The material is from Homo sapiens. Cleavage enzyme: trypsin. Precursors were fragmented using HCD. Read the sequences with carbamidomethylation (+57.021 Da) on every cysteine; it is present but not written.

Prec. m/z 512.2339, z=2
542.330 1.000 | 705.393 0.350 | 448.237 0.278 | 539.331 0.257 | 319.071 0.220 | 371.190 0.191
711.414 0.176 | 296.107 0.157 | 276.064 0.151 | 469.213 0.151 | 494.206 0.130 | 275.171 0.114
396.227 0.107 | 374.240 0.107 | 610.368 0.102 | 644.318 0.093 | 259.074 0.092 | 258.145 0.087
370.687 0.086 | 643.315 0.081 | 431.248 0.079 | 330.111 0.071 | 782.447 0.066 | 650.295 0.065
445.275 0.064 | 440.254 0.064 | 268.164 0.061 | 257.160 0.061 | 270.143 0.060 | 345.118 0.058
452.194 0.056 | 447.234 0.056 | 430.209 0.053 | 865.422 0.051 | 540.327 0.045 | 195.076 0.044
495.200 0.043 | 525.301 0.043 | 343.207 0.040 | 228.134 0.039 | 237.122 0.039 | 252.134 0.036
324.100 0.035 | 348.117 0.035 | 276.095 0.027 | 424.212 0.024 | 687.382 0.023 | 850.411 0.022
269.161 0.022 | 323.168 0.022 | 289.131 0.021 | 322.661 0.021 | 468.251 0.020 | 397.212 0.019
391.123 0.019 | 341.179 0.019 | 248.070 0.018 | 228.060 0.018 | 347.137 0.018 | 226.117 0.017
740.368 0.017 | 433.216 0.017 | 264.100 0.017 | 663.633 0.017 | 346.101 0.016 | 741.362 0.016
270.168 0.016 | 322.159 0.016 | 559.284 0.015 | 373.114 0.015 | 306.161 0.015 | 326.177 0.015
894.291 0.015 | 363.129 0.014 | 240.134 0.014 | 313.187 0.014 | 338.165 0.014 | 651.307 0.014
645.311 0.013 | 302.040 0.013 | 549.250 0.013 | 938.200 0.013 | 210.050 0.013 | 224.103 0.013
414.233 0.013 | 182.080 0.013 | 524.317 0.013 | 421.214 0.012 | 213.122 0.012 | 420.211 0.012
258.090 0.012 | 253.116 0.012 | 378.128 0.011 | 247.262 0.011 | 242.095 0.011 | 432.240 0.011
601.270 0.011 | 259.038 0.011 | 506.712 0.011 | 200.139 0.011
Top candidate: (carb)-DCYPAVQK
Confidence in the match: 0.99
PTMs: carbamylation on the N-terminus | Chemical formula: C43H66N12O15S | Calculated monoisotopic mass: 1022.4491 Da | Error: +4.0 ppm | From protein: Importin subunit beta-1 (KPNB1, Q14974)
Annotated peaks:
y5 542.330
y6 705.393
b2 319.071
y2 275.171
int(PAVQ) 396.227
y3 374.240
y2-NH3 258.145
y4 445.275
int(PAV) 268.164
y2-H2O 257.160
y7 865.422
y5-NH3 525.301
y7^2+ 433.216